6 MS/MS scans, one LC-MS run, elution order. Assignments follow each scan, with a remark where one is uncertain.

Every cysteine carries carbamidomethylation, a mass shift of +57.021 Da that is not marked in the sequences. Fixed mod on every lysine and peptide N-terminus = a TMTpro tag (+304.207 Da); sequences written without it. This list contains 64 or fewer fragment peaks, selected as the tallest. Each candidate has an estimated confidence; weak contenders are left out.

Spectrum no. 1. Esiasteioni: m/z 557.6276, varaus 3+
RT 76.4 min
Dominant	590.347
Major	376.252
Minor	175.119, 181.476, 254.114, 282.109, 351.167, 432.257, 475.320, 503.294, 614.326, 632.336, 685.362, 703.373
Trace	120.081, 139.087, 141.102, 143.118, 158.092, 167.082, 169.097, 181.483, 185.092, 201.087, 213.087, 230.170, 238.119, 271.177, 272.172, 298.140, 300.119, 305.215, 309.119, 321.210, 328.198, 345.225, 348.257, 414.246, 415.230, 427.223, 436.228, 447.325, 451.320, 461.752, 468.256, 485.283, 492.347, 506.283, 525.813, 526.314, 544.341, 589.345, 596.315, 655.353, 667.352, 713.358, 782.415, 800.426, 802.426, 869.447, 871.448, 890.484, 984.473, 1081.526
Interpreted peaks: none
Peptide call: none found
Precursor neutral mass: 1669.861 Da

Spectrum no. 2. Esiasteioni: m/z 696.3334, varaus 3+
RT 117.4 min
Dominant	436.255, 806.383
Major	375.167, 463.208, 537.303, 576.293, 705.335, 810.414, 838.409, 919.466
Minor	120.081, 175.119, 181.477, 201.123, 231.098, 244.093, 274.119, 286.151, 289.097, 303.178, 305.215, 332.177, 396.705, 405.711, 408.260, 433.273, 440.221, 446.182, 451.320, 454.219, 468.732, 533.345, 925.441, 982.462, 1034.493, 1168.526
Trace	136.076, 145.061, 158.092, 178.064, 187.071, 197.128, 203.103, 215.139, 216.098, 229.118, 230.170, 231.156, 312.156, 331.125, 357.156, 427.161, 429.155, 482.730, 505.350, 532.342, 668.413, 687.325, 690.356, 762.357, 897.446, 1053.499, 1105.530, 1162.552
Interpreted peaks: immonium F at 120.081 | int SG at 145.061 | y1-NH3 at 158.092 | y1 at 175.119 | int AD at 187.071 | int LT-H2O at 197.128 | int DL-CO at 201.123 | int TE-CO at 203.103 | int LT at 215.139 | int SGA at 216.098 | int DL at 229.118 | int TE at 231.098 | int GAD at 244.093 | y2-NH3 at 286.151 | int CQ at 289.097 | y2 at 303.178 | tag ion at 305.215 | int SGAD at 331.125 | a1 at 408.260 | b1 at 436.255 | y3-NH3 at 446.182 | y3 at 463.208 | b2 at 537.303 | y4 at 576.293 | y5-H2O at 687.325 | y5 at 705.335 | y6 at 806.383 | a5 at 810.414 | b5 at 838.409 | a6 at 897.446 | y7 at 919.466 | b6 at 925.441 | b7 at 982.462 | y8 at 1034.493 | b8 at 1053.499 | y9 at 1105.530 | y10 at 1162.552 | b9 at 1168.526
Peptide call: MTN(-nh3)GFSGADLTEICQR, probability 70% or other, probability 30%
Precursor neutral mass: 2085.978 Da

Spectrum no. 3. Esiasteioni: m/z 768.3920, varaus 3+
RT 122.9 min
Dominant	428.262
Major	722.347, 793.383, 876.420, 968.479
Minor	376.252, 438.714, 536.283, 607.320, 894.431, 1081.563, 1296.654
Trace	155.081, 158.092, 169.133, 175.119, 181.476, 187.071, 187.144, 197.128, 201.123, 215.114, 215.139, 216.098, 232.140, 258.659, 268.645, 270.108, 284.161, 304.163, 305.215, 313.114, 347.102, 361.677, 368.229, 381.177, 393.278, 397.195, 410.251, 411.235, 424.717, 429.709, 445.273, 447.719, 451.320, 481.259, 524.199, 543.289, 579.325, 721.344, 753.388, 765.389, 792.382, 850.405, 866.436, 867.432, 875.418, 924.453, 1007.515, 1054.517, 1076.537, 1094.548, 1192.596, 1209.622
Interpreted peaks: y1-NH3 at 158.092 | int PV-CO at 169.133 | y1 at 175.119 | int AD at 187.071 | int TL-CO at 187.144 | int PV at 197.128 | int LS at 201.123 | y2-NH3 at 215.114 | int TL at 215.139 | int SQ at 216.098 | y2 at 232.140 | tag ion at 305.215 | int TNN(-nh3) at 313.114 | int CAD at 347.102 | b1 at 376.252 | y4-H2O at 410.251 | y4-NH3 at 411.235 | y4 at 428.262 | b2 at 536.283 | y5 at 543.289 | a3 at 579.325 | b3 at 607.320 | b4 at 722.347 | y7 at 753.388 | a5 at 765.389 | b5 at 793.383 | y8-NH3 at 850.405 | a6 at 866.436 | y8 at 867.432 | b6-H2O at 876.420 | b6 at 894.431 | y9 at 968.479 | b7 at 1007.515 | b8-H2O at 1076.537 | y10 at 1081.563 | b8 at 1094.548 | y11-NH3 at 1192.596 | y11 at 1209.622 | y12 at 1296.654
Peptide call: ACADATLSQITNN(-nh3)IDPVGR, probability 45% or ACADATLSQITN(-nh3)NIDPVGR, probability 30% or other, probability 25%
Precursor neutral mass: 2302.154 Da

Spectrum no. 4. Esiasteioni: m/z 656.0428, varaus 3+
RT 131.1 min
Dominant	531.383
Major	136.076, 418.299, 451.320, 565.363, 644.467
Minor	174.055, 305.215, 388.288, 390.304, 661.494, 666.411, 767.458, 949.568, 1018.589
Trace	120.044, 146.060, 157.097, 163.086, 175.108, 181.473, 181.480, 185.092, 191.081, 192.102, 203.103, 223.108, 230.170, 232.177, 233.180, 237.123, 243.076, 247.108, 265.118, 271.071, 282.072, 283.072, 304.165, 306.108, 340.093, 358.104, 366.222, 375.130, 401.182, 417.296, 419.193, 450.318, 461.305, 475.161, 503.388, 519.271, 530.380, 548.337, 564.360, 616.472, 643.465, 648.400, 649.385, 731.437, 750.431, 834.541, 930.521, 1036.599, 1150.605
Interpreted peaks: immonium Y at 136.076 | int TT-CO at 175.108 | int TT-H2O at 185.092 | int TT at 203.103 | int YT-CO at 237.123 | int YT-H2O at 247.108 | int YT at 265.118 | int IW(kyn) at 304.165 | tag ion at 305.215 | int W(kyn)D at 306.108 | a1 at 390.304 | b1 at 418.299 | int IW(kyn)D at 419.193 | y1 at 451.320 | a2 at 503.388 | b2 at 531.383 | y2-NH3 at 548.337 | y2 at 565.363 | a3 at 616.472 | b3 at 644.467 | y3-H2O at 648.400 | y3-NH3 at 649.385 | y3 at 666.411 | y4-NH3 at 750.431 | y4 at 767.458 | b4 at 834.541 | y5 at 930.521 | b5 at 949.568 | b6-H2O at 1018.589 | b6 at 1036.599
Peptide call: LIIW(kyn)DSYTTNK, probability 90%
Modified residues: oxidation to kynurenine on W4; Molecular formula: C78[13C]14H146N16[15N]4O26; Monoisotopic mass: 1965.1068 Da; Mass error: -0.1 ppm; Precursor neutral mass: 1965.107 Da

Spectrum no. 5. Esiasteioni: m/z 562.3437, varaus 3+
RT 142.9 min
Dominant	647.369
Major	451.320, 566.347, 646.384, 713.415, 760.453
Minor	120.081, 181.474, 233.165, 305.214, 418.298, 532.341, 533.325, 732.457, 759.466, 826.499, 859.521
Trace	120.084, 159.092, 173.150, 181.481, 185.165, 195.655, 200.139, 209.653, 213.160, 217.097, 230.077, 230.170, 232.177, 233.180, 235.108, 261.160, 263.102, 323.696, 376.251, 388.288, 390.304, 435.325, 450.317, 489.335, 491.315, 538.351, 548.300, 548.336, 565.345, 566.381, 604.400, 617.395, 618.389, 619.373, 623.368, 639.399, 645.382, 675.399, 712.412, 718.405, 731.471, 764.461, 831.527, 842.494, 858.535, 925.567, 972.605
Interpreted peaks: immonium F at 120.081 | int LV-CO at 185.165 | int LV at 213.160 | int N(deam)N at 230.077 | int LF-CO at 233.165 | int FD-CO at 235.108 | int LF at 261.160 | int FD at 263.102 | tag ion at 305.214 | a1 at 390.304 | b1 at 418.298 | y1 at 451.320 | b2 at 533.325 | y2-H2O at 548.336 | y2 at 566.347 | a3 at 619.373 | b3 at 647.369 | y3 at 713.415 | a4 at 732.457 | b4 at 760.453 | y4 at 826.499 | a5 at 831.527 | b5-NH3 at 842.494 | b5 at 859.521 | y5 at 925.567 | b6 at 972.605
Peptide call: LN(deam)NLVLFDK, probability 45% or LNN(deam)LVLFDK, probability 45%
Precursor neutral mass: 1684.009 Da

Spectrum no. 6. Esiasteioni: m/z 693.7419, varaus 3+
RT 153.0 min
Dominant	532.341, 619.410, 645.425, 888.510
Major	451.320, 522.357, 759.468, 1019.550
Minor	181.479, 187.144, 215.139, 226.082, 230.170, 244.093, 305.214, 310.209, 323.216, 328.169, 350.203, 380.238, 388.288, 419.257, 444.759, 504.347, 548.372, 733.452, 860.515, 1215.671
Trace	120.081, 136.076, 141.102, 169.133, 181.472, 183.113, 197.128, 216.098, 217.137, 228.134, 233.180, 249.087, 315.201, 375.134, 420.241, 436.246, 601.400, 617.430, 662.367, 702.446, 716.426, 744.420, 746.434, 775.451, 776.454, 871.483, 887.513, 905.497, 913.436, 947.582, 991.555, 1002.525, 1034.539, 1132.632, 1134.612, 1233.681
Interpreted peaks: int LT-CO at 187.144 | int LT-H2O at 197.128 | int LT at 215.139 | int NQ(deam)-CO at 216.098 | int IN at 228.134 | int NQ(deam) at 244.093 | tag ion at 305.214 | y3²⁺ at 310.209 | int NQ(deam)M at 375.134 | b1 at 419.257 | y1 at 451.320 | a2 at 504.347 | y2 at 522.357 | b2 at 532.341 | y3-H2O at 601.400 | a3 at 617.430 | y3 at 619.410 | b3 at 645.425 | y4-NH3 at 716.426 | y4 at 733.452 | b4 at 759.468 | a5 at 860.515 | b5-NH3 at 871.483 | b5 at 888.510 | y6 at 947.582 | a6 at 991.555 | b6-NH3 at 1002.525 | b6 at 1019.550 | b7 at 1132.632 | b8-H2O at 1215.671 | b8 at 1233.681
Peptide call: NLINQ(deam)MLTINPAK, probability 99%
Modified residues: deamidation on Q5; Molecular formula: C80[13C]14H161N19[15N]4O26S; Monoisotopic mass: 2078.2055 Da; Mass error: -0.8 ppm; Precursor neutral mass: 2078.204 Da

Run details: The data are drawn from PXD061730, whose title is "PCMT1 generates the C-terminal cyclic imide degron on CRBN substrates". Species in the dataset: Homo sapiens and Mus musculus. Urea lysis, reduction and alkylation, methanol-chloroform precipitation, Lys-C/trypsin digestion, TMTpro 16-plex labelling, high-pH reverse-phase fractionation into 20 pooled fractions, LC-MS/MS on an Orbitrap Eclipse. Experimental condition: run type: fraction series; material: hippocampus; tmt channels: wild type and Crbn knockout mice (4 each); fraction: 7. The proteins underwent trypsin digestion. The instrument in this experiment was Orbitrap Eclipse; ions were fragmented by HCD.